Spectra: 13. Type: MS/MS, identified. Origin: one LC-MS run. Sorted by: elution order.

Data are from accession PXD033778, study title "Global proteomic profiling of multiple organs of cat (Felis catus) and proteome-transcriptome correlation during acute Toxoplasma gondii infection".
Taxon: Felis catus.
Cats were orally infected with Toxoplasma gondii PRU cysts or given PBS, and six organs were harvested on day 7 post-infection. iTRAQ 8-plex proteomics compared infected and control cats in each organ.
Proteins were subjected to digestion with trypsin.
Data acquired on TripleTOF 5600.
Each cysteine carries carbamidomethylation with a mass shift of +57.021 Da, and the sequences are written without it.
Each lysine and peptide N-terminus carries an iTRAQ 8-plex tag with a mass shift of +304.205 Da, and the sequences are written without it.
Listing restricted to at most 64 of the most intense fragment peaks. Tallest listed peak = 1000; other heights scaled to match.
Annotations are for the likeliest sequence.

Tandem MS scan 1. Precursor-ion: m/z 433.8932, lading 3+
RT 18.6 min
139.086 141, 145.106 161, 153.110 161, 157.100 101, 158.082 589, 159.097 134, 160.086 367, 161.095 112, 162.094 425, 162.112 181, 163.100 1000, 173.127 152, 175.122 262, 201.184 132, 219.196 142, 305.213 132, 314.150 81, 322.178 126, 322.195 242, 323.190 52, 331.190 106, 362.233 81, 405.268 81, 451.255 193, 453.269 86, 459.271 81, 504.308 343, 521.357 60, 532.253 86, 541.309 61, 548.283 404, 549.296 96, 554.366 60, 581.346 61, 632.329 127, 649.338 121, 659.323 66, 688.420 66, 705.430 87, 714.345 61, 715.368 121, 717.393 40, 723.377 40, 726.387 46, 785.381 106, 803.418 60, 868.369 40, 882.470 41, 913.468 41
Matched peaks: 175.122 is y1+ | 548.283 is y4+ | 649.338 is y5+ | 504.308 is b2+ | 305.213 is intact tag
Putative IDs: {"QAM(ox)TPEFR": "90%"}
Mods: oxidation on M3
Monoisotopic mass: 1298.6596 Da
Share of listed intensity explained: 17%
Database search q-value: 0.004
Organism: Felis catus

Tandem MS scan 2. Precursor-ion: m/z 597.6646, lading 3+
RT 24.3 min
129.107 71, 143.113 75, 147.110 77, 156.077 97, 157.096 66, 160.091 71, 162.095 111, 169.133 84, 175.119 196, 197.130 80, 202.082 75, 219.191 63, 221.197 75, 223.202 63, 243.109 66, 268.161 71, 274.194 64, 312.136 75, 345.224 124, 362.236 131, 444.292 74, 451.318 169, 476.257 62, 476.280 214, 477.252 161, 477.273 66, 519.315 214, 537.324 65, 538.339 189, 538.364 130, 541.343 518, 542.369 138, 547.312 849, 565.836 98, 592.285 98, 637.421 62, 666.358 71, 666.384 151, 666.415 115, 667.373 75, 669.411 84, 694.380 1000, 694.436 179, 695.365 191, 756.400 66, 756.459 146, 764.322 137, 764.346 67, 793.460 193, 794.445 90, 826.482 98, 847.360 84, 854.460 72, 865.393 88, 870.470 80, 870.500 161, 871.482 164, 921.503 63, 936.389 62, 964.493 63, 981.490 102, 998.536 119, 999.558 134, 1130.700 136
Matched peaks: 175.119 is y1+ | 345.224 is y3+ | 444.292 is y4+ | 541.343 is y5+ | 669.411 is y6+ | 870.470 is y8+ | 998.536 is y9+ | 477.252 is y14+++ | 362.236 is b1+ | 476.280 is b3+ | 547.312 is b4+ | 694.380 is b5+ | 793.460 is b6+ | 921.503 is b7+ | 519.315 is a4+ | 666.384 is a5+ | 169.133 is int(PV-CO) | 197.130 is int(PV) | 202.082 is int(NS) | 243.109 is int(QN)
Putative IDs: {"GGGAFVQNSQPVAVR": "99%"}
Mods: only the fixed ones
Monoisotopic mass: 1789.9742 Da
Share of listed intensity explained: 51%
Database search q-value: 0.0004
Organism: Felis catus

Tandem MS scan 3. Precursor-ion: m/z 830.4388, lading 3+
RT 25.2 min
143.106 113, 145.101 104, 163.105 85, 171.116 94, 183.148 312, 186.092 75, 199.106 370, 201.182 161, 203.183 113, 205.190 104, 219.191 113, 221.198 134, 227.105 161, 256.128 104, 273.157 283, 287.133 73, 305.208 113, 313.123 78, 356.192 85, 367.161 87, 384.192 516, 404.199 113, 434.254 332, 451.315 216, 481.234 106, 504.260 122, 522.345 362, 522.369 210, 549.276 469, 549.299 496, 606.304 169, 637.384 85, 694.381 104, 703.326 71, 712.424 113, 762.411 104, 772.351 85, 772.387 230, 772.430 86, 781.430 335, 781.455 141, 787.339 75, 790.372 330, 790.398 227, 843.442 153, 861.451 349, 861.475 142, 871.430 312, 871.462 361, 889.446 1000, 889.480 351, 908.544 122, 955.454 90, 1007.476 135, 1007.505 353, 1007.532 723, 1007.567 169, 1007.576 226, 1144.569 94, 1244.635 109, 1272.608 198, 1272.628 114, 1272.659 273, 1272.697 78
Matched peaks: 451.315 is y1+ | 522.345 is y2+ | 637.384 is y3+ | 781.430 is y5+ | 1007.532 is y7+ | 504.260 is y7++ | 434.254 is b1+ | 549.276 is b2+ | 606.304 is b3+ | 790.398 is b5+ | 889.446 is b6+ | 1144.569 is b9+ | 1272.628 is b10+ | 772.387 is b5-H2O+ | 871.462 is b6-H2O+ | 861.451 is a6+ | 1244.635 is a10+ | 256.128 is int(PTG) | 287.133 is int(TGQ) | 481.234 is int(PTGQP) | 305.208 is intact tag
Putative IDs: {"EDGPSVPTGQPIPESGDAK": "99%"}
Mods: only the fixed ones
Monoisotopic mass: 2488.2907 Da
Share of listed intensity explained: 43%
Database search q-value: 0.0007
Organism: Felis catus

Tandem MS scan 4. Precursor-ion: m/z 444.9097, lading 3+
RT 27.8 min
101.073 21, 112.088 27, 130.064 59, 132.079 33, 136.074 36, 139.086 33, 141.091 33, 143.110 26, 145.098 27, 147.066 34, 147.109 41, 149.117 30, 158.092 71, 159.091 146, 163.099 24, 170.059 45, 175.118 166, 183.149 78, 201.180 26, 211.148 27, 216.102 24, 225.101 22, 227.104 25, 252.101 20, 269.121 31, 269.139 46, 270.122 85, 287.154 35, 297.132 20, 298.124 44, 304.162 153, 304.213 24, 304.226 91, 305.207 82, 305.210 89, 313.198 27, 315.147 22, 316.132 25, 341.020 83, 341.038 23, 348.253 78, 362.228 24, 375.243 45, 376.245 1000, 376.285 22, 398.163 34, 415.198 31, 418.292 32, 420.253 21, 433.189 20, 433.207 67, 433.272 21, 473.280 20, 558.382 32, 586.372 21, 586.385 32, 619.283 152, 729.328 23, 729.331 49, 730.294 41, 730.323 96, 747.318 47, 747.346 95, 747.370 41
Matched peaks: 175.118 is y1+ | 304.162 is y2+ | 433.207 is y3+ | 619.283 is y4+ | 747.346 is y5+ | 376.245 is b1+ | 586.385 is b3+ | 158.092 is y1-NH3+ | 415.198 is y3-H2O+ | 729.331 is y5-H2O+ | 730.323 is y5-NH3+ | 348.253 is a1+ | 558.382 is a3+ | 315.147 is int(QW) | 112.088 is immonium R-NH3 | 159.091 is immonium W | 305.210 is intact tag
Putative IDs: {"APIQWEER": "99%"}
Mods: only the fixed ones
Monoisotopic mass: 1331.7141 Da
Share of listed intensity explained: 58%
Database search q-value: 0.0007
Organism: Felis catus

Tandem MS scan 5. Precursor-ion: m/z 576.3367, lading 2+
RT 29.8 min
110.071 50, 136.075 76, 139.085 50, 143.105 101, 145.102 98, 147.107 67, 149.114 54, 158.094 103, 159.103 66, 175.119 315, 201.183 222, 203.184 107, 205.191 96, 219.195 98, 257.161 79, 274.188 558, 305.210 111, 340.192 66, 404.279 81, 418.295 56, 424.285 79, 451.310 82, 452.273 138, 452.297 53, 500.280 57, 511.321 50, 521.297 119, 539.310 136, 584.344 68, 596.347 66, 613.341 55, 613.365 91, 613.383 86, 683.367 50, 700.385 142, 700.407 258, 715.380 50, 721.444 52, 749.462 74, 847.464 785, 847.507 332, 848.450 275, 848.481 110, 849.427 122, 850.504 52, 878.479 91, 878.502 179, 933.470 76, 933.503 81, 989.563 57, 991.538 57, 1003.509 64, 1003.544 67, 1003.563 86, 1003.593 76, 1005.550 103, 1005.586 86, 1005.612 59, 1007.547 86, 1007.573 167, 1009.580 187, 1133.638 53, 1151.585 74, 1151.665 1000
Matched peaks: 175.119 is y1+ | 274.188 is y2+ | 613.365 is y5+ | 700.407 is y6+ | 452.273 is b1+ | 539.310 is b2+ | 749.462 is b4+ | 878.502 is b5+ | 158.094 is y1-NH3+ | 257.161 is y2-NH3+ | 596.347 is y5-NH3+ | 683.367 is y6-NH3+ | 521.297 is b2-H2O+ | 424.285 is a1+ | 511.321 is a2+ | 850.504 is a5+ | 1151.665 is parent+ | 305.210 is intact tag
Putative IDs: {"FSPIEVR": "95%"}
Mods: only the fixed ones
Monoisotopic mass: 1150.6653 Da
Share of listed intensity explained: 41%
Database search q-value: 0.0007
Organism: Felis catus

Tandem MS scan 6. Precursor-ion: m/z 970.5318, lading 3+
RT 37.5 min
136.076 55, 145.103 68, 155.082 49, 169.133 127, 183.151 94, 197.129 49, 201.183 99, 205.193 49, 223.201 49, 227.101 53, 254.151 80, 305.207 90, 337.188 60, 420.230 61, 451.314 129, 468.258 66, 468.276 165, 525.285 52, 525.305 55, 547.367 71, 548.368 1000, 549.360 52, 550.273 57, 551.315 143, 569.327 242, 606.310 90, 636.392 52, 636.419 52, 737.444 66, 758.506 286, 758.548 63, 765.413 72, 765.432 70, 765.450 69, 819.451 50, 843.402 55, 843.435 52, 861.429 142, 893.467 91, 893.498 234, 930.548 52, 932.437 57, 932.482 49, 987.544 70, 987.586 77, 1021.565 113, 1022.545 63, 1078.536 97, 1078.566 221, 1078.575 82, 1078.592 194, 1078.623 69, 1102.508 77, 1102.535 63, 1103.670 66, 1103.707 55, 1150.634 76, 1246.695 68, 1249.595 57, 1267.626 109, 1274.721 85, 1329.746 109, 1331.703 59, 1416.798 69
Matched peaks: 451.314 is y1+ | 636.392 is y3+ | 1103.670 is y8+ | 1329.746 is y10+ | 1416.798 is y11+ | 765.450 is y12++ | 606.310 is b3+ | 861.429 is b6+ | 1267.626 is b10+ | 843.402 is b6-H2O+ | 1102.535 is b9-H2O+ | 1249.595 is b10-H2O+
Putative IDs: {"DEGPSAASTFIISPEPVTAVGQK": "90%"}
Mods: only the fixed ones
Monoisotopic mass: 2908.5643 Da
Share of listed intensity explained: 16%
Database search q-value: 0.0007
Organism: Felis catus
Further peaks fit a co-eluting peptide: YTPVQQGPVGINVTYGGDPIPK, charge 3, m/z 970.21; its peaks: 548.368 is y2+ | 569.327 is b2+ | 758.506 is y4+ | 893.498 is b5+ | 1021.565 is b6+ | 1078.575 is b7+ | 1150.634 is y8+

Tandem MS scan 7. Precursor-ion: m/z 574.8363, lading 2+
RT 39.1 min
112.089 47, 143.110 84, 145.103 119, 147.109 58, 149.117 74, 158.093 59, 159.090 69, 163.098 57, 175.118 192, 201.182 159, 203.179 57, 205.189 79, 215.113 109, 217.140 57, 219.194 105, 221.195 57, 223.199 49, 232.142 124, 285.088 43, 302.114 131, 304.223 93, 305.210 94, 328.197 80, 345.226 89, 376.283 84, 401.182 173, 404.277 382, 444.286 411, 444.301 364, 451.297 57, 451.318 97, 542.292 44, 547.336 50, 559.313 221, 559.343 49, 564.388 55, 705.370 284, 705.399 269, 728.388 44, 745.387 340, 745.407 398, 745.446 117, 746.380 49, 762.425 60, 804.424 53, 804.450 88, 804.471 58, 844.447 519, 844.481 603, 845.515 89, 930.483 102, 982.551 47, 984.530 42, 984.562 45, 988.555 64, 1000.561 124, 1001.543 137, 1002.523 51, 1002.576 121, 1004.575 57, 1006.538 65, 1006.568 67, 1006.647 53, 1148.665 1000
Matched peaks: 175.118 is y1+ | 232.142 is y2+ | 345.226 is y3+ | 444.286 is y4+ | 559.313 is y5+ | 745.407 is y6+ | 404.277 is b1+ | 705.399 is b3+ | 804.450 is b4+ | 158.093 is y1-NH3+ | 215.113 is y2-NH3+ | 328.197 is y3-NH3+ | 542.292 is y5-NH3+ | 376.283 is a1+ | 1148.665 is parent+ | 401.182 is int(WDV) | 159.090 is immonium W | 305.210 is intact tag
Putative IDs: {"VWDVIGR": "99%"}
Mods: only the fixed ones
Monoisotopic mass: 1147.6656 Da
Share of listed intensity explained: 43%
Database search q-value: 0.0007
Organism: Felis catus

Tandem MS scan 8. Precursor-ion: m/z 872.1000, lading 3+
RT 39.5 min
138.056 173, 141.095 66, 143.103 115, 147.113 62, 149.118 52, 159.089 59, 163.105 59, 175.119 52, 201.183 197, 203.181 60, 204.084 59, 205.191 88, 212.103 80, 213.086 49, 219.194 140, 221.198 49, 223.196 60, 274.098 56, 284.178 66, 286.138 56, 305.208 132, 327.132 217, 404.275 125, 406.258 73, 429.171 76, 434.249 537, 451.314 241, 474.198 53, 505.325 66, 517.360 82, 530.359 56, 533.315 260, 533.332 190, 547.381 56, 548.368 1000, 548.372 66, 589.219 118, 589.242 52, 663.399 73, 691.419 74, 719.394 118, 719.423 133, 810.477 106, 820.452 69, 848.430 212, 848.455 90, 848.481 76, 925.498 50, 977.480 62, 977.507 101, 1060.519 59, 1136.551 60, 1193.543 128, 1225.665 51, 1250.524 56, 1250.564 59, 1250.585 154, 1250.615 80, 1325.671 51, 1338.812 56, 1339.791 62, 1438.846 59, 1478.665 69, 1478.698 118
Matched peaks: 451.314 is y1+ | 548.372 is y2+ | 663.399 is y3+ | 810.477 is y4+ | 925.498 is y5+ | 434.249 is b1+ | 533.315 is b2+ | 719.394 is b3+ | 848.455 is b4+ | 977.480 is b5+ | 1193.543 is b7+ | 1250.585 is b8+ | 1478.698 is b10+ | 530.359 is y2-H2O+ | 1060.519 is b6-H2O+ | 406.258 is a1+ | 505.325 is a2+ | 691.419 is a3+ | 820.452 is a4+ | 286.138 is int(DGL) | 327.132 is int(DPN) | 474.198 is int(PNDF) | 159.089 is immonium W
Putative IDs: {"EVWEETDGLDPNDFDPK": "99%"}
Mods: only the fixed ones
Monoisotopic mass: 2613.2696 Da
Share of listed intensity explained: 39%
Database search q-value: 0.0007
Organism: Felis catus

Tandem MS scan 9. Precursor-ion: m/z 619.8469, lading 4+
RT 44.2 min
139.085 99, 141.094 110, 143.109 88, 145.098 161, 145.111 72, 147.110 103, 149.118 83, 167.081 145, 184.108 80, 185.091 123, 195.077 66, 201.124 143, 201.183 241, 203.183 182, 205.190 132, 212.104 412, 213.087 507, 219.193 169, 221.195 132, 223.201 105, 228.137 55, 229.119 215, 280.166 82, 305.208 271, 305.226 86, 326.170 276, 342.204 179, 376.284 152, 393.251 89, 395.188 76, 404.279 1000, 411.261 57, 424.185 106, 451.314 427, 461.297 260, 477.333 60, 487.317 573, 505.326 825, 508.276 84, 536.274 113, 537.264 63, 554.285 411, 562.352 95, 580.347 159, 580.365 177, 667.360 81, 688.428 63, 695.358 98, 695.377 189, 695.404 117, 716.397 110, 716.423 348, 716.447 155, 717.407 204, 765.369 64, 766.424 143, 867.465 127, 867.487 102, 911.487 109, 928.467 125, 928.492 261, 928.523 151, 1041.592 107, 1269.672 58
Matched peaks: 451.314 is y1+ | 580.365 is y2+ | 695.377 is y3+ | 766.424 is y4+ | 867.465 is y5+ | 404.279 is b1+ | 505.326 is b2+ | 716.423 is b4+ | 928.492 is b6+ | 1041.592 is b7+ | 1269.672 is b9+ | 562.352 is y2-H2O+ | 487.317 is b2-H2O+ | 911.487 is b6-NH3+ | 376.284 is a1+ | 477.333 is a2+ | 688.428 is a4+ | 326.170 is int(PDL) | 537.264 is int(PNPDL) | 667.360 is int(PDLLDL)
Putative IDs: {"VTPNPDLLDLVQTADEK": "99%"}
Mods: only the fixed ones
Monoisotopic mass: 2475.3682 Da
Share of listed intensity explained: 44%
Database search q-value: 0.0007
Organism: Felis catus

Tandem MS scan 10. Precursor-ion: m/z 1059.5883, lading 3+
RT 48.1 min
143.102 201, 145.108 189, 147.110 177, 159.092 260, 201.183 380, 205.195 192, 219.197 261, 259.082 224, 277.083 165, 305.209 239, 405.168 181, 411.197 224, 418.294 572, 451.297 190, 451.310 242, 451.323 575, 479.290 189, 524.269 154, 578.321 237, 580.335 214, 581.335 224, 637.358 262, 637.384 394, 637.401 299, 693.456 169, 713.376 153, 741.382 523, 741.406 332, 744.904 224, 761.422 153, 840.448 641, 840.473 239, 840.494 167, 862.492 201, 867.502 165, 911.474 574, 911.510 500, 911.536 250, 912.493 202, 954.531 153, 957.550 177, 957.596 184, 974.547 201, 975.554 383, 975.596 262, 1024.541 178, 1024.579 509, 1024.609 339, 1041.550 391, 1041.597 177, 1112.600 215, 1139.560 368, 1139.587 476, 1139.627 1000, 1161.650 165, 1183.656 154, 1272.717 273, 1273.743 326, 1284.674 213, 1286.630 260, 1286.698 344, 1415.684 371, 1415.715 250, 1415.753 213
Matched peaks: 451.323 is y1+ | 637.401 is y2+ | 1273.743 is y8+ | 637.384 is y8++ | 862.492 is b6+ | 975.596 is b7+ | 1161.650 is b8+ | 580.335 is y7-NH3++ | 957.550 is b7-H2O+ | 1286.698 is b10-NH3+ | 159.092 is immonium W
Putative IDs: {"AGQTVTIWAANAGVTASPPTDLIWK": "90%"}
Mods: only the fixed ones
Monoisotopic mass: 3175.7491 Da
Share of listed intensity explained: 18%
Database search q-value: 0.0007
Organism: Felis catus

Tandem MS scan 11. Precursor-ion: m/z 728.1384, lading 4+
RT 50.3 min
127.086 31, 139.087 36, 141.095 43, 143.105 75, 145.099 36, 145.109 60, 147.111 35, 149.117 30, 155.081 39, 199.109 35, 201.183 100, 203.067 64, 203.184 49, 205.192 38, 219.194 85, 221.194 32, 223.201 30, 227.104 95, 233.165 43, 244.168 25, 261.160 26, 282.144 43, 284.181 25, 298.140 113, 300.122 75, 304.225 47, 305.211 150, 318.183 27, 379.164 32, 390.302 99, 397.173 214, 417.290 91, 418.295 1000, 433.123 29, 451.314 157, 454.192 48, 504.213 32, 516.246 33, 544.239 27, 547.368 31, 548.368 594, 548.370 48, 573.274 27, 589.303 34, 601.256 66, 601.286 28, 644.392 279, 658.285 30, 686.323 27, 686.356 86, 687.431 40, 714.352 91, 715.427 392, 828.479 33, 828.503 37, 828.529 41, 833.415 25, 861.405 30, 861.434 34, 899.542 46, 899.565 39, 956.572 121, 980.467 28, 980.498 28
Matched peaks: 451.314 is y1+ | 548.370 is y2+ | 980.498 is y6+ | 418.295 is b1+ | 644.392 is b3+ | 715.427 is b4+ | 828.503 is b5+ | 899.542 is b6+ | 956.572 is b7+ | 390.302 is a1+ | 687.431 is a4+ | 127.086 is int(GP-CO) | 155.081 is int(GP) | 199.109 is int(PE-CO) | 203.067 is int(SD) | 227.104 is int(PE) | 233.165 is int(LF-CO) | 261.160 is int(LF) | 282.144 is int(PPS) | 298.140 is int(PEA) | 397.173 is int(PPSD) | 544.239 is int(PPSDF) | 601.256 is int(PPSDFG) | 305.211 is intact tag
Putative IDs: {"IPEALAGPPSDFGLFLSDDDPK": "90%"}
Mods: only the fixed ones
Monoisotopic mass: 2908.5320 Da
Share of listed intensity explained: 58%
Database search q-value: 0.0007
Organism: Felis catus

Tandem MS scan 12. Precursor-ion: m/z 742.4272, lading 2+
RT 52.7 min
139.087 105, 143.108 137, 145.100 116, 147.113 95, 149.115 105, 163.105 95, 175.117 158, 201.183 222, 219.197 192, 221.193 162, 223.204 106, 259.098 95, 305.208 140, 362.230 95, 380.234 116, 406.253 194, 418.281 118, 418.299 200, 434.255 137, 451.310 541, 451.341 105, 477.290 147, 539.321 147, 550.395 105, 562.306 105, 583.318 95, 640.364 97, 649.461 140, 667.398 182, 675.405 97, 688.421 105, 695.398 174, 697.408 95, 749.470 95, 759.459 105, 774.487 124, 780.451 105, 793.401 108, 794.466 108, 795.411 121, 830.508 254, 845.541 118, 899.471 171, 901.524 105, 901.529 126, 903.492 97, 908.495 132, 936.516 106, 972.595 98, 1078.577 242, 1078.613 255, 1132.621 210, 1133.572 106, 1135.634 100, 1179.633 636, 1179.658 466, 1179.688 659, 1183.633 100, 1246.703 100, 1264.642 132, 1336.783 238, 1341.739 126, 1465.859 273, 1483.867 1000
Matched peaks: 175.117 is y1+ | 936.516 is y8+ | 1078.613 is y10+ | 406.253 is b1+ | 477.290 is b2+ | 695.398 is b4+ | 794.466 is b5+ | 667.398 is a4+ | 305.208 is intact tag
Putative IDs: {"TAAFVLAMLSR": "90%"}
Mods: only the fixed ones
Monoisotopic mass: 1482.8535 Da
Share of listed intensity explained: 13%
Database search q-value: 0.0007

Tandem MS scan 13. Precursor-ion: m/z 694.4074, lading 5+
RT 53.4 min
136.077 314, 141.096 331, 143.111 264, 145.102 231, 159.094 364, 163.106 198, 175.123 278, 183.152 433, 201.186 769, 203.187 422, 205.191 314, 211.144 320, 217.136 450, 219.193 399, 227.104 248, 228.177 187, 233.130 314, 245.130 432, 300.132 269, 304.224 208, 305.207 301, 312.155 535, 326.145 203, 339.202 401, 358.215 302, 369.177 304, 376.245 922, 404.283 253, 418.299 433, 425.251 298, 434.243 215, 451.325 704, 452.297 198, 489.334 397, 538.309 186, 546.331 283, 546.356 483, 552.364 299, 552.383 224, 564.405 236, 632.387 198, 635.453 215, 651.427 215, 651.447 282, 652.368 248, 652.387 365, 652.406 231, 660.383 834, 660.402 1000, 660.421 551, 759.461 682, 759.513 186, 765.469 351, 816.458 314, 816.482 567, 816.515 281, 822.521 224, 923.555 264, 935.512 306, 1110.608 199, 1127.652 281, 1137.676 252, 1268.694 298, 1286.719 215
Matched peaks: 451.325 is y1+ | 552.364 is y2+ | 651.427 is y3+ | 1137.676 is y7+ | 376.245 is b1+ | 489.334 is b2+ | 546.356 is b3+ | 660.402 is b4+ | 759.461 is b5+ | 816.482 is b6+ | 1127.652 is b9+ | 1110.608 is b9-NH3+ | 300.132 is int(NNA) | 312.155 is int(PVD) | 339.202 is int(PLQ) | 369.177 is int(GPVD)
Putative IDs: {"ALGNVGPVDLLVNNAAVAPLQPFLEVTK": "90%"}
Mods: only the fixed ones
Monoisotopic mass: 3467.0013 Da
Share of listed intensity explained: 33%
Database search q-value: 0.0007